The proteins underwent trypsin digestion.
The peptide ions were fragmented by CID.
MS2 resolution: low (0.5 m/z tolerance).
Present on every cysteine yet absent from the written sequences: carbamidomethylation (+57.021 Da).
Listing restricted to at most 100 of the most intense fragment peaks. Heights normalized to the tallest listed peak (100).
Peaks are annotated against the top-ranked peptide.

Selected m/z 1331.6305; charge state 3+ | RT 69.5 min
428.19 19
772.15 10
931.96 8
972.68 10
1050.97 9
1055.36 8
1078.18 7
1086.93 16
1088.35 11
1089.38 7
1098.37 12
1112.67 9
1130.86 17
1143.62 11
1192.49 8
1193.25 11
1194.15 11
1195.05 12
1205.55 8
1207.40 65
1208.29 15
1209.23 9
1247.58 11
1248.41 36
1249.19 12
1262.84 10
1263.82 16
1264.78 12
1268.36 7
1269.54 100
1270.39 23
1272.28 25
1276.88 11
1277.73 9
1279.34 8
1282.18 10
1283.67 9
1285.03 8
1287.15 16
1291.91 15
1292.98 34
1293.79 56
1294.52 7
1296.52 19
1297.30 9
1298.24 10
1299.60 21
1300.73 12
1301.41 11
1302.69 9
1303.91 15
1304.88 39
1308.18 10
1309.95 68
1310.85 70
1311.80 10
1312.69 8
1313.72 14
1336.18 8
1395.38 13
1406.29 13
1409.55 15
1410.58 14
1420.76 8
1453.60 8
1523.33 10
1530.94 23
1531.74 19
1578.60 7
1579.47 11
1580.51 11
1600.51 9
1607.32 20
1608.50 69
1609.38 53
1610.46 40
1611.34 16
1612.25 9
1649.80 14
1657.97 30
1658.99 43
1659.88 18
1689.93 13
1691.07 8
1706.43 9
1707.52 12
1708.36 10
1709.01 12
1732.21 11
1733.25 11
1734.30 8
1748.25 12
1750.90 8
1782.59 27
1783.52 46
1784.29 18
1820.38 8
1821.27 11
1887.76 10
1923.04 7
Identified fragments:
* 428.19 = y4
* 772.15 = y7 +CLA
* 1088.35 = y10 +TTN
* 1248.41 = y11 +C
* 1608.50 = y15
* 1707.52 = y16 +V
* 1130.86 = y21^2
* 1195.05 = y22^2 +K
* 1409.55 = y25^2 +HEY
* 1530.94 = y27^2 +NE
* 1658.99 = y30^2 +VGV
* 1269.54 = y34^3
* 1086.93 = b19^2
* 1143.62 = b20^2 +I
* 1193.25 = b21^2 +V
* 1293.79 = b23^2 +SN(+0.98)
* 1783.52 = b32^2
* 1285.03 = b23-18^2
* 1089.38 = y10 M+1
What it could be: {"DAPM(+15.99)FVVGVNEHEYKPDLDIVSN(+0.98)ASCTTNCLAPLAK": "70%", "DAPM(+15.99)FVVGVNEHEYKPDLDIVSNASCTTN(+0.98)CLAPLAK": "25%"}
Measured neutral mass: 3991.870 Da